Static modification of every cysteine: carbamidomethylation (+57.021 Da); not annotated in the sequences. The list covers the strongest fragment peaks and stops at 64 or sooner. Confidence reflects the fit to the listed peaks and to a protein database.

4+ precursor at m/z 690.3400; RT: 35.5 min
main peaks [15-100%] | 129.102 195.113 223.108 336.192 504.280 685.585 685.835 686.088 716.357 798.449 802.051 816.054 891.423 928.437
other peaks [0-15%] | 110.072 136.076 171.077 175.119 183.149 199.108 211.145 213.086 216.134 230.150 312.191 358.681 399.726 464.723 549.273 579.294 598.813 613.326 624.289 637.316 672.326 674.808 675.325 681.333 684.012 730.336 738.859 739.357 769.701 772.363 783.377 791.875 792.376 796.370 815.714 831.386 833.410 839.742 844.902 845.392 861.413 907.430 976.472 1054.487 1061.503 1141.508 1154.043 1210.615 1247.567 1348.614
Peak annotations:
110.07 imm H
175.12 y1
183.15 int. PL-CO
195.11 int. PP
199.11 int. PT
211.15 int. PL
213.09 int. PD
230.15 int. TK
358.68 y6++
464.72 y8++
504.28 y4
579.29 y10++
672.33 y12++
685.84 parent-H2O++++
686.09 parent-NH3++++
716.36 y6
769.70 y22+++
772.36 y14++
792.38 b16-H2O++
802.05 y23+++
831.39 y7
839.74 y24+++
907.43 y17++
928.44 y8
1154.04 y22++
Candidate peptides:
* [Carbamyl]-TPLPPTSAHGNVAEGETKPDPDVTER - 90%
Modified residues: carbamylation on the N-terminus
Formula: C116H184N34O44
Bonds covered: 12 of 25
Source protein: Hemopexin (HPX, P02790)
Residues: 24-49
Organism: Homo sapiens
Residues whose order the peaks leave open: T1-P2, P5-H9, G10-V12, A13-E14, G15-E16, T17-K18, P21-D22, V23-E25

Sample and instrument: The origin of the sample is Homo sapiens. Fragmentation method: HCD.